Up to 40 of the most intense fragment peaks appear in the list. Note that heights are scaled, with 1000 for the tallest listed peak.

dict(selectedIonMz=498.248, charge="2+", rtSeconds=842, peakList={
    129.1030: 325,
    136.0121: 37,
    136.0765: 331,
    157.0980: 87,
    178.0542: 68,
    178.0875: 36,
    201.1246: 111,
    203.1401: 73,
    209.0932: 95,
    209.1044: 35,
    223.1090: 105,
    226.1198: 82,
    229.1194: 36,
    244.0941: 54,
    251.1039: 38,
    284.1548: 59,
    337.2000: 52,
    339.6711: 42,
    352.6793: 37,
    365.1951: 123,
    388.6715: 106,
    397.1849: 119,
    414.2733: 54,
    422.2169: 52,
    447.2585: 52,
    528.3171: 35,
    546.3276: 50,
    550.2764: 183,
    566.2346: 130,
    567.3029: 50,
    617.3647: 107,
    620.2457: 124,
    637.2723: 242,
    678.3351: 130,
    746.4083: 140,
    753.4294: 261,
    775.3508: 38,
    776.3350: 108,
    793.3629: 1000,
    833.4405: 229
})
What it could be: {"GVAHGQQDIA": 0.99}
Modifications: none
Monoisotopic mass: 994.4832 Da
Intensity explained: 53%
Bond coverage: 6 of 9
Species: Kuenenia stuttgartiensis
Cleavage: one end was not made by the enzyme
Fragment annotation: 129.10: a2 | 157.10: b2 | 201.12: int. DI-CO | 203.14: y2 | 209.10: int. AH | 229.12: int. DI | 244.09: int. QD | 337.20: a4 | 339.67: b7++ | 365.20: b4 | 388.67: b8-NH3++ | 397.18: b8++ | 422.22: b5 | 550.28: b6 | 678.34: b7 | 775.35: b8-H2O | 776.34: b8-NH3 | 793.36: b8

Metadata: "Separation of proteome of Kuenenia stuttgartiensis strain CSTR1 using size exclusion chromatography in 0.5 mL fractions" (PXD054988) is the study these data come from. The sample comes from Candidatus Kuenenia stuttgartensis. Experimental condition: run type: fraction series; strain: CSTR1; material: cell extract; extract: size exclusion fraction F3 (0.5 mL); fraction: F3. Digestion enzyme: trypsin. The instrument in this experiment was Orbitrap Fusion; ions were fragmented by HCD.